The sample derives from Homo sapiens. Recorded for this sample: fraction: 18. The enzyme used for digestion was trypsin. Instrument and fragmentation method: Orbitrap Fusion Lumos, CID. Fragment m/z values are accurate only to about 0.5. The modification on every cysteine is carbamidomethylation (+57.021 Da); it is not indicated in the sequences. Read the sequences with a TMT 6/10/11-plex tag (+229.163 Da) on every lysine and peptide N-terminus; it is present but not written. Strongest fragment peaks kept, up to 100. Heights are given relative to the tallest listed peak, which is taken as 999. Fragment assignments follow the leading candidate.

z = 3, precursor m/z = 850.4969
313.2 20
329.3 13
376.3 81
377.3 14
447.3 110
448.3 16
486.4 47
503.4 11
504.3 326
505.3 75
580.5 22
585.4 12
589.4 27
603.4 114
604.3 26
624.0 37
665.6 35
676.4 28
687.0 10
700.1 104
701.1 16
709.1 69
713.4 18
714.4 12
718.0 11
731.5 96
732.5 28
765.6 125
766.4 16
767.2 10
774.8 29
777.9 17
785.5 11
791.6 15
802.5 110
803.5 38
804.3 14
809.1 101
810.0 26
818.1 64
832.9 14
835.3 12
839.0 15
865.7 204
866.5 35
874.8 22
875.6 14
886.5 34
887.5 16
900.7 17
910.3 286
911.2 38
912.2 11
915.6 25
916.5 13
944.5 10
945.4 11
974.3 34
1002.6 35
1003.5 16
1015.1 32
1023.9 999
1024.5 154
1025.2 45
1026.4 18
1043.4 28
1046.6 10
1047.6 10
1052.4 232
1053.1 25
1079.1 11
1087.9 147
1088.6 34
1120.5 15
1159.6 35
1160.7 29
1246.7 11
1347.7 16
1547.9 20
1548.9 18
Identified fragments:
| m/z | ion |
|---|---|
| 376.3 | y1 |
| 377.3 | y1 isotope |
| 447.3 | y2 |
| 448.3 | y2 isotope |
| 486.4 | y3-H2O |
| 504.3 | y3 |
| 505.3 | y3 isotope |
| 589.4 | b3 |
| 603.4 | y4 |
| 604.3 | y4 isotope |
| 665.6 | b10-H2O²⁺ |
| 676.4 | b4 |
| 709.1 | b11-H2O²⁺ |
| 731.5 | y5 |
| 732.5 | y5 isotope |
| 765.6 | b12-H2O²⁺ |
| 802.5 | y6 |
| 803.5 | y6 isotope |
| 809.1 | b13-H2O²⁺ |
| 818.1 | b13²⁺ |
| 865.7 | b14-H2O²⁺ |
| 874.8 | b14²⁺ |
| 886.5 | b6 |
| 887.5 | b6 isotope |
| 910.3 | b15²⁺ |
| 915.6 | y7 |
| 916.5 | y7 isotope |
| 974.3 | b16²⁺ |
| 1002.6 | y8 |
| 1003.5 | y8 isotope |
| 1023.9 | b17²⁺ |
| 1052.4 | b18²⁺ |
| 1087.9 | b19²⁺ |
| 1159.6 | b8 |
| 1160.7 | b8 isotope |
| 1547.9 | b12 |
| 1548.9 | b12 isotope |
Shortlist:
- VLFSPICLSTSLSLAQVGAK (prob. 0.99)
Modifications: only the fixed ones
Elemental formula: C110[13C]8H199N25[15N]2O32S
Theoretical neutral mass: 2548.4704 Da
Backbone bonds with an ion: 12 of 19
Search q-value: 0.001
Protein's organism: Homo sapiens
Neutral mass: 2548.469 Da
Termini: one end was not made by the enzyme
Stretches of unproven order: V1-F3, P5-I6, C7-L8, S9-L12